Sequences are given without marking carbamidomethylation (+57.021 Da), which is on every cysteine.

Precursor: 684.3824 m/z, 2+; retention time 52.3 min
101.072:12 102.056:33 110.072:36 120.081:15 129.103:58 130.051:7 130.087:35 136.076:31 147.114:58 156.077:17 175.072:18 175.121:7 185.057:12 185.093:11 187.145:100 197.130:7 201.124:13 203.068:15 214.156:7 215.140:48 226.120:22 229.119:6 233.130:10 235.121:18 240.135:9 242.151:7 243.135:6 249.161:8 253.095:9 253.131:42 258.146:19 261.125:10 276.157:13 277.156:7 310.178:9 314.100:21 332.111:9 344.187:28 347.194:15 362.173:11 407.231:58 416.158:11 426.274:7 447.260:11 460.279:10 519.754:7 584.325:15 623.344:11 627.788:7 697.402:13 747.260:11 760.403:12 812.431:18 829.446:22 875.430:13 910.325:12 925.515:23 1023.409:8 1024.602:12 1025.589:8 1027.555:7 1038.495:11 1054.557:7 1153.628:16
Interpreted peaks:
a2 187.145
y1-H2O 129.103
y1 147.114
b2 215.140
H immonium 110.072
y1-NH3 130.087
E immonium 102.056
b3 344.187
y8 925.515
y7 812.431
y10 1153.628
y6 697.402
y4 447.260
b2-H2O 197.130
Possible peptides:
1) TLEVLDIHDGKK	near certain
PTMs: none
Chemical formula: C60H102N16O20
Matched intensity: 42%
Bonds covered: 7 of 11
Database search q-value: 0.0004
Protein: Mitochondrial 15S rRNA processing factor CCM1 (FOB64_003563, A0A8H6BZ27)
Observed mass: 1366.750 Da
Order not fixed by the main ion series: T1-L2, I7-H8, D9-K11
Apparently also in the isolation window: DSEYDHYLAEK (2+, m/z 685.30): b2 203.068, y2 276.157, b3 332.111, y3 347.194, y4 460.279, y5 623.344, b6 747.260, y6 760.403, y7 875.430, b7 910.325, b8 1023.409, y8 1038.495

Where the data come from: This sample is of Candida albicans origin. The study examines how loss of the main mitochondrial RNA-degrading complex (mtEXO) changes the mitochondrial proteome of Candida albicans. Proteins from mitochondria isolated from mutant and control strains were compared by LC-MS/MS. Conditions of this sample: material: isolated mitochondria; extract: FASP trypsin digest. Digestion of the proteins employed trypsin. How were the spectra acquired? On LTQ Orbitrap Elite, using HCD.